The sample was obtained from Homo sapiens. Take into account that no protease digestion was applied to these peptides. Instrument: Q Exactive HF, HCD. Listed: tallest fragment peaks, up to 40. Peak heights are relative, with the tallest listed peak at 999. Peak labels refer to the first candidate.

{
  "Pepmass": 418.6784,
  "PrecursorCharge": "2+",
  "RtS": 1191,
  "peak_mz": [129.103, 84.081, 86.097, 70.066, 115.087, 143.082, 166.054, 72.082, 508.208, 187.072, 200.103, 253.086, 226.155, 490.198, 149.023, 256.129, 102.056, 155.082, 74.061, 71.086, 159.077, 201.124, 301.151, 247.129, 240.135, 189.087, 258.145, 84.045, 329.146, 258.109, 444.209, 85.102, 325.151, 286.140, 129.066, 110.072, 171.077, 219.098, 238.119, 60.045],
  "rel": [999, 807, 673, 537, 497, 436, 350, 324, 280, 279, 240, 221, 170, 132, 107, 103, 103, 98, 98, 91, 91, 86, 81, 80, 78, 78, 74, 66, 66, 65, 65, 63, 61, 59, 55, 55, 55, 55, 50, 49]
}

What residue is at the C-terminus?
It is methionine (M).

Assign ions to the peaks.
| m/z | ion |
|---|---|
| 166.054 | y1 +M(ox) |
| 253.086 | y2 +S |
| 508.208 | y5 +PGT |
| 143.082 | b2 +AA |
| 200.103 | b3 +G |
| 329.146 | b4 +E |
| 189.087 | y2-CH4SO |
| 444.209 | y5-CH4SO |
| 490.198 | y5-H2O |
| 115.087 | a2 |
| 301.151 | a4 |
| 238.119 | PGT-H2O internal |
| 256.129 | PGT internal |
| 258.109 | AGE internal |
| 60.045 | immonium S |
| 70.066 | immonium P |
| 74.061 | immonium T |
| 84.045 | immonium E-H2O |
| 102.056 | immonium E |

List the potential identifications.
AAGEPGTSM(ox) - very high, 99%